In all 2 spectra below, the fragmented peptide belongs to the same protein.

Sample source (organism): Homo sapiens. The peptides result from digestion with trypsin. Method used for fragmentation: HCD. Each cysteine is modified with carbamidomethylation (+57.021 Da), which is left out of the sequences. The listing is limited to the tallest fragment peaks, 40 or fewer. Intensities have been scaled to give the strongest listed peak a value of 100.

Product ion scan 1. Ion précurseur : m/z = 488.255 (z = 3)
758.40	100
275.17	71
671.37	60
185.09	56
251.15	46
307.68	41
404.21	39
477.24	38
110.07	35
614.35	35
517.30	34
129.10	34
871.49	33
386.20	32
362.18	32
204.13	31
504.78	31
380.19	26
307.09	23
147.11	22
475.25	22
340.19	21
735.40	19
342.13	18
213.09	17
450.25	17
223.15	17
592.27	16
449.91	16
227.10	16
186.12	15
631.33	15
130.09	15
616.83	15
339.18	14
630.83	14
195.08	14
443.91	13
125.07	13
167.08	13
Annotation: 147.11 is y1, 204.13 is y2, 275.17 is y3, 404.21 is y4, 517.30 is y5, 614.35 is y6, 307.68 is y6^2+, 671.37 is y7, 758.40 is y8, 871.49 is y9, 504.78 is y10^2+, 449.91 is y13^3+, 213.09 is b2, 342.13 is b3, 592.27 is b5, 129.10 is y1-H2O, 130.09 is y1-NH3, 186.12 is y2-H2O, 386.20 is y4-H2O, 616.83 is y12-H2O^2+, 195.08 is b2-H2O, 185.09 is a2, 223.15 is internal-IH-CO, 227.10 is internal-PE, 251.15 is internal-IH, 340.19 is internal-PEI, 362.18 is internal-EIH-H2O, 380.19 is internal-EIH, 477.24 is internal-PEIH, 110.07 is imm(H), 450.25 is y13^3+ 13C
Ranked matches:
1. DPEIHLSGPLEAGK [confident, 99%]

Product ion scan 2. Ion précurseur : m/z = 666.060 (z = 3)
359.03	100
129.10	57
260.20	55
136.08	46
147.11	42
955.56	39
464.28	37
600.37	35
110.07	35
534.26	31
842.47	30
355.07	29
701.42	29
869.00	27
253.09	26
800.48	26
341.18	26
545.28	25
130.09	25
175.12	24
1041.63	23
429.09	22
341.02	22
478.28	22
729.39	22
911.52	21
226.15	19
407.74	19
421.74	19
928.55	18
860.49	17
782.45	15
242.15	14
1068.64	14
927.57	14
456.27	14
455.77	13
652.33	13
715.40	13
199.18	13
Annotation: 147.11 is y1, 260.20 is y2, 600.37 is y5, 701.42 is y6, 800.48 is y7, 928.55 is y8, 1041.63 is y9, 729.39 is b6, 842.47 is b7, 421.74 is b7^2+, 955.56 is b8, 478.28 is b8^2+, 1068.64 is b9, 869.00 is b15^2+, 129.10 is y1-H2O, 130.09 is y1-NH3, 911.52 is y8-NH3, 455.77 is y8-H2O^2+, 860.49 is b15-NH3^2+, 927.57 is a8, 226.15 is internal-PK, 242.15 is internal-IQ, 341.18 is internal-PKD, 456.27 is y8-H2O^2+ 13C
Ranked matches:
1. SRKEVELIIQVTPKDIK [probable, 90%]

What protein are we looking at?
Vascular cell adhesion protein 1 (VCAM1, P19320).

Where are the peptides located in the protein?
DPEIHLSGPLEAGK (118-131), SRKEVELIIQVTPKDIK (588-604).

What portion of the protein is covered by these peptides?
The covered part amounts to 31 of 739 residues (4%).